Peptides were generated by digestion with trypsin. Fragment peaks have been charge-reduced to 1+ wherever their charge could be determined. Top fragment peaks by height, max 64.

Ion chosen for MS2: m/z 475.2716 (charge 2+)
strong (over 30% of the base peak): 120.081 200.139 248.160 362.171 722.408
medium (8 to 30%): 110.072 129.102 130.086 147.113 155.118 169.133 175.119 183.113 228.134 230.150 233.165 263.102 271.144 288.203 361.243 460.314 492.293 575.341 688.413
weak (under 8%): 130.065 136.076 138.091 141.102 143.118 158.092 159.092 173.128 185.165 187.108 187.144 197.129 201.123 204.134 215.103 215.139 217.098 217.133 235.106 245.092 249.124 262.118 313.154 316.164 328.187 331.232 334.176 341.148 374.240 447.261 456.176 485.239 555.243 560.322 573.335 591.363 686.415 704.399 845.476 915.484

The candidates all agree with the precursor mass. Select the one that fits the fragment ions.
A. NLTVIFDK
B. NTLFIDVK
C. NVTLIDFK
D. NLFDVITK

Select D (NLFDVITK). Matched b and y ions per candidate: 4 for A, 1 for B, 1 for C and 7 for D.

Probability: 99%
Ion assignments: 147.113: y1+; 248.160: y2+; 361.243: y3+; 460.314: y4+; 575.341: y5+; 722.408: y6+; 228.134: b2+; 129.102: y1-H2O+; 130.086: y1-NH3+; 230.150: y2-H2O+; 704.399: y6-H2O+; 200.139: a2+; 187.108: int(DV-CO); 187.144: int(IT-CO); 197.129: int(IT-H2O); 215.103: int(DV); 215.139: int(IT); 235.106: int(FD-CO); 263.102: int(FD); 328.187: int(DVI); 362.171: int(FDV); 120.081: immonium F